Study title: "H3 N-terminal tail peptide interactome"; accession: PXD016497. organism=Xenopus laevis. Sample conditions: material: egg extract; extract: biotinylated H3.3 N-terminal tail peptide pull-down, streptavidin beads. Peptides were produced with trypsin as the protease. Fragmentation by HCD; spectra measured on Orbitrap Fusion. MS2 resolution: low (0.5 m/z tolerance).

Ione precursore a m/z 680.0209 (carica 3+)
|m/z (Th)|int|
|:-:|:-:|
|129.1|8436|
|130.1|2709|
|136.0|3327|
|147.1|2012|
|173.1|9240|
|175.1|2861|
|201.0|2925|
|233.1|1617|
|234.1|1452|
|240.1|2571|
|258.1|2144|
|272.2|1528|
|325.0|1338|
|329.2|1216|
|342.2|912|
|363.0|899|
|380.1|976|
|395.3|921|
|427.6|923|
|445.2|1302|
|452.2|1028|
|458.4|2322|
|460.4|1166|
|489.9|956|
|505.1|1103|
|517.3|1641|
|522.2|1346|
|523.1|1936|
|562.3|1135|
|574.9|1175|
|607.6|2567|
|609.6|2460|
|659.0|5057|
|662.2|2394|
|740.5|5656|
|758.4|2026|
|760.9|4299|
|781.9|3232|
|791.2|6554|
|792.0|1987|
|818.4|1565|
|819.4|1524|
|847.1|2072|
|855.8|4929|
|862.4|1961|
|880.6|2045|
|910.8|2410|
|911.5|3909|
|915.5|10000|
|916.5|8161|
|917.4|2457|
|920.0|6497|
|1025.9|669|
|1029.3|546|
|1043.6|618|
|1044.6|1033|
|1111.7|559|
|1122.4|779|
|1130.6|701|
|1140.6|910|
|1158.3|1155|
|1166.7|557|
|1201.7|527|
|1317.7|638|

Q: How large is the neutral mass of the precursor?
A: The value is 2037.041 Da, the product of (m/z − 1.00728) and 3.

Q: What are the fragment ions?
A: 136.0 (imm(Y)), 173.1 (a2), 175.1 (y1), 201.0 (b2), 329.2 (b3), 342.2 (y3-NH3), 458.4 (y9^2), 517.3 (y5), 522.2 (y10^2), 562.3 (b10^2), 659.0 (y13^2), 740.5 (y14^2), 781.9 (y15-H2O^2), 791.2 (y15^2), 818.4 (y8), 855.8 (y16^2), 915.5 (y9), 920.0 (y17^2), 1043.6 (y10)

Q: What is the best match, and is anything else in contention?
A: {"SLQETYGSEKPSLTSAALR": 0.99}